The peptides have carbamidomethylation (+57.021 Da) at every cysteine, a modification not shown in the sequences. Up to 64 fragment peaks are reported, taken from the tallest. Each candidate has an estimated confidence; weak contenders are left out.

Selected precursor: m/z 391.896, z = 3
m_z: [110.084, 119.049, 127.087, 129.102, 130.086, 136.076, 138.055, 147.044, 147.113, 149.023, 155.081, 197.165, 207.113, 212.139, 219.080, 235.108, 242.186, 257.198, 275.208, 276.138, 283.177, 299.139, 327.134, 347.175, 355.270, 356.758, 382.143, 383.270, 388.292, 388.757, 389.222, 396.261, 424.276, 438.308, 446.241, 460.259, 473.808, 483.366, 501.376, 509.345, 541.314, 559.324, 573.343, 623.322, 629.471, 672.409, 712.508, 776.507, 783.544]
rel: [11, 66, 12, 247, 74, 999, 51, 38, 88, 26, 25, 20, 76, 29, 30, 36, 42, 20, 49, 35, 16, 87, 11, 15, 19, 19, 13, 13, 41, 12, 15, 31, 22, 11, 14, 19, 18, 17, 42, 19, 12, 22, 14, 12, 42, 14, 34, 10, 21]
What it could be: {"YYAM(ox)KILKK": "almost certain"}
Calculated mass: 1172.6628 Da
Matched intensity: 82%
Backbone bonds with an ion: 7 of 8
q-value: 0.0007
Stretches of unproven order: none
Explained peaks:
129.102	y1-18
130.086	y1-17
136.076	imm Y
147.113	y1
207.113	internal YA-28
219.080	internal AM(ox)
235.108	internal YA
242.186	internal KI
257.198	y2-18
275.208	y2
276.138	internal M(ox)K
299.139	a2
327.134	b2
347.175	internal AM(ox)K
355.270	internal KIL
356.758	y6-64^2
382.143	internal YAM(ox)
388.292	y3
388.757	y6^2
389.222	internal M(ox)KI
424.276	y7^2
460.259	internal AM(ox)KI
483.366	y4-18
501.376	y4
629.471	y5
712.508	y6-64
776.507	y6
783.544	y7-64

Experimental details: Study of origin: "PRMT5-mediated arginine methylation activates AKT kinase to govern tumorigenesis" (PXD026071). Sampled organism(s): Homo sapiens. Experimental condition: strain: HEK293T; material: cells; genotype: HA-AKT1 overexpression; time: 48 h post transfection; extract: HA immunoprecipitation, AKT1 gel band. The digesting enzyme was trypsin. Spectra were recorded on Orbitrap Fusion Lumos using HCD fragmentation.